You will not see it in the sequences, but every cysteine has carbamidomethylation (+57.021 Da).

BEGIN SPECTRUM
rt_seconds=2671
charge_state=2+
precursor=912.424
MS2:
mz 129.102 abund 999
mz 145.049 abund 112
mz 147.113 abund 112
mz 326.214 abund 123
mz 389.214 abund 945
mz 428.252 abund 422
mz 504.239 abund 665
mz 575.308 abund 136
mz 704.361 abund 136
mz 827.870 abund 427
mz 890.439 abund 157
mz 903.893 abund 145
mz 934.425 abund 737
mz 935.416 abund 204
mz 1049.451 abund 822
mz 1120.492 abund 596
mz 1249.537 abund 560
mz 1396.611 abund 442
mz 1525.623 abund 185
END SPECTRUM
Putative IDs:
#1 LP[Oxidation]GVSSFWEDDVNQSK [0.35]
#2 other [0.65]
Fragment assignments: 129.102: y1-H2O+ | 1120.492: y9+ | 1249.537: b11+ | 890.439: b8+ | 575.308: y5+ | 704.361: b7+ | 147.113: y1+

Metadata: The sample was taken from Drosophila melanogaster. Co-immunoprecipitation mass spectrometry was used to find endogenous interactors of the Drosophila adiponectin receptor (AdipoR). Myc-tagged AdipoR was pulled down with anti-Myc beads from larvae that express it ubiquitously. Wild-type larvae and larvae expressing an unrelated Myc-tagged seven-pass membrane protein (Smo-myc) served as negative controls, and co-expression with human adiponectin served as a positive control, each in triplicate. Sample conditions: material: whole larvae lysate; extract: anti-Myc immunoprecipitation. Peptides were produced with trypsin as the protease. The data come from Q Exactive.